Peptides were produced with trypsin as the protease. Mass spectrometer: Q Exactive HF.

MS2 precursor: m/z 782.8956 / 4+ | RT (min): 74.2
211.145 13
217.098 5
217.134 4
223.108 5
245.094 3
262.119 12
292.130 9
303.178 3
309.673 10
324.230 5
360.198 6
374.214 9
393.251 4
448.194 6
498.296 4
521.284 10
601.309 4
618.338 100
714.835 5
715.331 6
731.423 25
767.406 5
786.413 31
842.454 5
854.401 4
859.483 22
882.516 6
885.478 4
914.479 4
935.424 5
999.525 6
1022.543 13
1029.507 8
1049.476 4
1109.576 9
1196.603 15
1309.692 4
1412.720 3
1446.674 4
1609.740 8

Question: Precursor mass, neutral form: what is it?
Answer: From (m/z − 1.00728) × 4 we get 3127.553 Da.

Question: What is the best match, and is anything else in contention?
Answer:
1) FNWLDKYQTSYYPLLSSYQLPFAQR, confident

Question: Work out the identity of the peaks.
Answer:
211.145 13 internal PL
217.098 5 ?
217.134 4 ?
223.108 5 ?
245.094 3 b2-NH3
262.119 12 b2
292.130 9 internal YQ
303.178 3 y2
309.673 10 y5 2+
324.230 5 internal PLL
360.198 6 ?
374.214 9 y3
393.251 4 ?
448.194 6 ?
498.296 4 internal PLLSS
521.284 10 y4
601.309 4 y5-NH3
618.338 100 y5
714.835 5 b11-H2O 2+
715.331 6 b11-NH3 2+
731.423 25 y6
767.406 5 ?
786.413 31 ?
842.454 5 y7-NH3
854.401 4 ?
859.483 22 y7
882.516 6 ?
885.478 4 ?
914.479 4 y15-H2O 2+
935.424 5 ?
999.525 6 ?
1022.543 13 y8
1029.507 8 ?
1049.476 4 ?
1109.576 9 y9
1196.603 15 y10
1309.692 4 y11
1412.720 3 ?
1446.674 4 b11
1609.740 8 b12

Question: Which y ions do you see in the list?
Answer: y2, y3, y4, y5, y6, y7, y8, y9, y10 and y11.

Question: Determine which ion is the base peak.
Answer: m/z 618.338 is due to y5, that is, the last 5 residues (PFAQR), charge 1+.

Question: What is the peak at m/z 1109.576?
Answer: m/z 1109.576 = y9; the last 9 residues (SYQLPFAQR), charge 1+.

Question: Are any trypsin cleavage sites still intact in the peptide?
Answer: 1 missed, following K6.